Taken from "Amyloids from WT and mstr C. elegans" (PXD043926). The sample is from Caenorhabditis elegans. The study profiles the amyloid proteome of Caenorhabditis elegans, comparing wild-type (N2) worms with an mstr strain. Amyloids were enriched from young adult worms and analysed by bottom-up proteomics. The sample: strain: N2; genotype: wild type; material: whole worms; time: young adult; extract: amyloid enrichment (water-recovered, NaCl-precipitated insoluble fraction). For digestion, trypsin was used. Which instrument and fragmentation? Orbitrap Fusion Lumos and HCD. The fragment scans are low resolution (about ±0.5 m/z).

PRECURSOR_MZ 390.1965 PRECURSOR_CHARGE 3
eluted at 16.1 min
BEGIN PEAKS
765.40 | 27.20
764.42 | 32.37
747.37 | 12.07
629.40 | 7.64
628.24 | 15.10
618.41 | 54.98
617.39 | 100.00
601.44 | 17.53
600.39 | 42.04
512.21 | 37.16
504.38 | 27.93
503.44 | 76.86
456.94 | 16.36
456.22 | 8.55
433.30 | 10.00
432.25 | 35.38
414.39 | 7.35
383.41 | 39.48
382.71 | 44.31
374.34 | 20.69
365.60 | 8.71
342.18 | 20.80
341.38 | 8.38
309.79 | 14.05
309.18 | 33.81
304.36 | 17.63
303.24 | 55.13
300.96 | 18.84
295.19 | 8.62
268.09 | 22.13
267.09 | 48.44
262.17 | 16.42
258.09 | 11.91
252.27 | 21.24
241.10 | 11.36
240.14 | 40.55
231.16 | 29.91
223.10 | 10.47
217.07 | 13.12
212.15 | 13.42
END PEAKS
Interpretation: EQFFNAEKR (99%)
Calculated monoisotopic mass: 1167.5673 Da; Matched intensity: 49%; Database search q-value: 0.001; From protein: Myosin-4 (unc-54, P02566); Position in protein: 1678-1686; Neutral mass: 1167.568 Da; Stretches of unproven order: E1-Q2, K8-R9
Fragment annotation:
303.24 y_2
432.25 y_3
503.44 y_4
252.27 y_4(2+)
617.39 y_5
309.18 y_5(2+)
764.42 y_6
382.71 y_6(2+)
456.22 y_7(2+)
258.09 b_2
414.39 y_3-H2O
747.37 y_6-NH3
240.14 b_2-H2O
433.30 y_3+i
504.38 y_4+i